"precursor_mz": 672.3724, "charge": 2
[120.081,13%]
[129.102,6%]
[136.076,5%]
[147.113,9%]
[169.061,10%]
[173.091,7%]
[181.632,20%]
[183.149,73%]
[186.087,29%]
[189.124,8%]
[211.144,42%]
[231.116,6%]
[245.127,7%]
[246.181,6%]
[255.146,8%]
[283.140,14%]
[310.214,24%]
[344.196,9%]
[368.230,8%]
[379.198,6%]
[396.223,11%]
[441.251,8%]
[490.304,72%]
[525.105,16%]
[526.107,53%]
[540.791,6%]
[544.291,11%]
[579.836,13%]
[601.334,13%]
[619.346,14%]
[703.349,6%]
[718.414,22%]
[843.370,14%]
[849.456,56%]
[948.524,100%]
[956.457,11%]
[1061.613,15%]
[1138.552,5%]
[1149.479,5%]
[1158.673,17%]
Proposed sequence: ANPIVMVEPFVK
ID confidence: 0.99
Modifications: none
Chemical formula: C63H102N14O16S
Matched intensity: 76%
Bond coverage: 9 of 11
Source protein: Glycerol-3-phosphate 2-O-acyltransferase 4 (GPAT4, Q9LMM0)
Species: Arabidopsis thaliana
Neutral mass: 1342.730 Da
Peaks accounted for: 147.113 [y1] | 246.181 [y2] | 490.304 [y4] | 619.346 [y5] | 718.414 [y6] | 849.456 [y7] | 948.524 [y8] | 1061.613 [y9] | 579.836 [y10^2+] | 186.087 [b2] | 283.140 [b3] | 396.223 [b4] | 129.102 [y1-H2O] | 601.334 [y5-H2O] | 169.061 [b2-NH3] | 379.198 [b4-NH3] | 255.146 [a3] | 368.230 [a4] | 183.149 [int(PI-CO)] | 211.144 [int(PI)] | 231.116 [int(VM)] | 245.127 [int(PF)] | 310.214 [int(PIV)] | 344.196 [int(PFV)] | 441.251 [int(PIVM)] | 120.081 [imm. F]

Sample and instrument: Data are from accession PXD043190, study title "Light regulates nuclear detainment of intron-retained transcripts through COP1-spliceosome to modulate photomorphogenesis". organism=Arabidopsis thaliana. Conditions of this sample: genotype: DCS1 overexpression (YFP tag); treatment: immunoprecipitation bait DCS1 (YFP tag). Protein digestion was performed with trypsin. The instrument was Orbitrap Fusion, and the fragmentation method was HCD.